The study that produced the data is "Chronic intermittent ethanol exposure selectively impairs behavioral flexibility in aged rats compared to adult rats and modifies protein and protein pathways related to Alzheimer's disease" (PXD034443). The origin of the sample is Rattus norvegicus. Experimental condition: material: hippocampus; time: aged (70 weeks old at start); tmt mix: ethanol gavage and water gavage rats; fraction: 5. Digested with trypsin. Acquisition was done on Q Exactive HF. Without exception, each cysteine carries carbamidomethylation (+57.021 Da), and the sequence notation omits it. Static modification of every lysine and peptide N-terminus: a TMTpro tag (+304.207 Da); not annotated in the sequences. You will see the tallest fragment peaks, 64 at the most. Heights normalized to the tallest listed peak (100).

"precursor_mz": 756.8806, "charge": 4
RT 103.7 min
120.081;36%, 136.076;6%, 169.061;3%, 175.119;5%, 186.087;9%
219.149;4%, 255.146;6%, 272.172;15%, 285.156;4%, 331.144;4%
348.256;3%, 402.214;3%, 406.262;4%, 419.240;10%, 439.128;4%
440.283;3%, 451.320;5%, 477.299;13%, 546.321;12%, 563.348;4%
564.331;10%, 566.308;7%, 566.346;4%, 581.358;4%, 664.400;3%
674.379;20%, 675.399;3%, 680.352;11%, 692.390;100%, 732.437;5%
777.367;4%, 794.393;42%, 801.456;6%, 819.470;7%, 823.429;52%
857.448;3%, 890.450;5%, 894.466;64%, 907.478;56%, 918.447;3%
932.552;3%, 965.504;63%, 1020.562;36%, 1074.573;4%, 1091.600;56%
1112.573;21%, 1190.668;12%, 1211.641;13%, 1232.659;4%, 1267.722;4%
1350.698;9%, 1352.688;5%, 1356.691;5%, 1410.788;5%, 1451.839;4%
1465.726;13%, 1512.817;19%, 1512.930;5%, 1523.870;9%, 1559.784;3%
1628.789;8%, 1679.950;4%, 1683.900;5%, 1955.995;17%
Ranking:
  TASQMAAFVGQYDCVAIINNFFPR - 0.99
Error: -0.8 ppm | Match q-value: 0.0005 | Source protein: Ankyrin repeat and MYND domain containing 2 (Ankmy2, A0ABK0LW01) | Residues: 179-202 | Precursor neutral mass: 3023.493 Da
Peak annotations:
120.081;36% "imm F", 136.076;6% "imm Y", 169.061;3% "?", 175.119;5% "y1", 186.087;9% "int. GQ"
219.149;4% "?", 255.146;6% "y2-NH3", 272.172;15% "y2", 285.156;4% "int. VGQ", 331.144;4% "int. QMA"
348.256;3% "?", 402.214;3% "y3-NH3", 406.262;4% "b1", 419.240;10% "y3", 439.128;4% "int. YDC"
440.283;3% "?", 451.320;5% "?", 477.299;13% "b2", 546.321;12% "b3-H2O", 563.348;4% "?"
564.331;10% "b3", 566.308;7% "y4", 566.346;4% "?", 581.358;4% "?", 664.400;3% "?"
674.379;20% "b4-H2O", 675.399;3% "?", 680.352;11% "y5", 692.390;100% "b4", 732.437;5% "?"
777.367;4% "y6-NH3", 794.393;42% "y6", 801.456;6% "?", 819.470;7% "?", 823.429;52% "b5"
857.448;3% "?", 890.450;5% "y7-NH3", 894.466;64% "b6", 907.478;56% "y7", 918.447;3% "?"
932.552;3% "?", 965.504;63% "b7", 1020.562;36% "y8", 1074.573;4% "y9-NH3", 1091.600;56% "y9"
1112.573;21% "b8", 1190.668;12% "y10", 1211.641;13% "b9", 1232.659;4% "?", 1267.722;4% "?"
1350.698;9% "y11", 1352.688;5% "?", 1356.691;5% "?", 1410.788;5% "?", 1451.839;4% "?"
1465.726;13% "y12", 1512.817;19% "?", 1512.930;5% "?", 1523.870;9% "?", 1559.784;3% "b12"
1628.789;8% "y13", 1679.950;4% "?", 1683.900;5% "?", 1955.995;17% "?"